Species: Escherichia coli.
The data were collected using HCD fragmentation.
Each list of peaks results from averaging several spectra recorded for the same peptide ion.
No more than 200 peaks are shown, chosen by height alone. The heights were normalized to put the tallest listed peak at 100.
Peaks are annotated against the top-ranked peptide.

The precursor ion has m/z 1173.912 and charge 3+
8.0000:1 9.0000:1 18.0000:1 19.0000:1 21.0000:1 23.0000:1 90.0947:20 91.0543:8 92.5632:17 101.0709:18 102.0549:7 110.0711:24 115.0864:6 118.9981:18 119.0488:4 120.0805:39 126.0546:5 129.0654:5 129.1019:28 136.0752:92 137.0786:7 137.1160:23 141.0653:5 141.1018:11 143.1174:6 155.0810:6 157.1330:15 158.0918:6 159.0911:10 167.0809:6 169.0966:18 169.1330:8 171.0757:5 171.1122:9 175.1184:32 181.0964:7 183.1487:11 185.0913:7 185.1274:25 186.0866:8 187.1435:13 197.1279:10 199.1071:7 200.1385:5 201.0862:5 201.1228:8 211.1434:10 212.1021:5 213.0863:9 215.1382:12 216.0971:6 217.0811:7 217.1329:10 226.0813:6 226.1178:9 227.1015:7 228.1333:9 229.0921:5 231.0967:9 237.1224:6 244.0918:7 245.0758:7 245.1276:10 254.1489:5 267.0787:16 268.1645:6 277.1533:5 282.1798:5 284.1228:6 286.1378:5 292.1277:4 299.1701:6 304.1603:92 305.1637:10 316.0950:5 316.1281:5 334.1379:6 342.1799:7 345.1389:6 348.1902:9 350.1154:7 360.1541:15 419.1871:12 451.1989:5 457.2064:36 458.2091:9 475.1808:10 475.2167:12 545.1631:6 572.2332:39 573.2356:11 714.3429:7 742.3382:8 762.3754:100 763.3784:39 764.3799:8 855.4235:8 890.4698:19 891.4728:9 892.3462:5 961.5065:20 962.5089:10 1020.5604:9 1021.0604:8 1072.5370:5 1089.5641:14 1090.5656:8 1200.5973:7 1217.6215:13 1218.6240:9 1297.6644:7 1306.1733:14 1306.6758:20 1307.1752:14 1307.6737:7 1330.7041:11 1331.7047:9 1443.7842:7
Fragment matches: 175.1184 (y1); 304.1603 (y2); 419.1871 (y3); 762.3754 (y6); 890.4698 (y7); 961.5065 (y8); 1089.5641 (y9); 1217.6215 (y10); 1330.7041 (y11); 1443.7842 (y12); 1020.5604 (y18 2+); 1306.1733 (y23 2+); 185.1274 (b2); 348.1902 (b3); 451.1989 (b4); 158.0918 (y1-NH3); 1072.5370 (y9-NH3); 1200.5973 (y10-NH3); 1297.6644 (y23-NH3 2+); 892.3462 (b8-NH3); 157.1330 (a2); 143.1174 (internal GL-CO); 171.1122 (internal GL); 186.0866 (internal NA); 200.1385 (internal AK); 212.1021 (internal NP); 213.0863 (internal TE-H2O); 216.0971 (internal EN-CO); 217.0811 (internal DE-CO); 217.1329 (internal PF-CO); 226.0813 (internal EN-H2O); 228.1333 (internal LN); 229.0921 (internal NN); 231.0967 (internal TE); 244.0918 (internal EN); 245.0758 (internal DE); 245.1276 (internal PF); 267.0787 (internal YC); 277.1533 (internal LY); 286.1378 (internal N(deam)GL); 299.1701 (internal LNA); 342.1799 (internal PPF); 345.1389 (internal TEN); 360.1541 (internal PFD); 457.2064 (internal PPFD); 475.1808 (internal PFDN(deam)); 572.2332 (internal PPFDN(deam)); 101.0709 (Q immonium); 102.0549 (E immonium); 120.0805 (F immonium); 136.0752 (Y immonium); 137.0786 (Y immonium isotope); 305.1637 (y2 isotope); 458.2091 (internal PPFD isotope); 573.2356 (internal PPFDN(deam) isotope); 763.3784 (y6 isotope); 764.3799 (y6 2nd isotope); 891.4728 (y7 isotope); 962.5089 (y8 isotope); 1021.0604 (y18 2+ isotope); 1090.5656 (y9 isotope); 1218.6240 (y10 isotope); 1306.6758 (y23 2+ isotope); 1307.1752 (y23 2+ 2nd isotope); 1307.6737 (y23 2+ 3rd isotope); 1331.7047 (y11 isotope)
Proposed peptide: ALYCTENNPPFDN(deam)GLLNAQLLQQAKPFVDER
Confidence: good, 95%
Modifications: deamidation on N13
Molecular formula: C156H239N41O50S
Organism: Escherichia coli
Stretches of unproven order: A1-L2, T5-N8, P9-N13, G14-Q19, P26-V28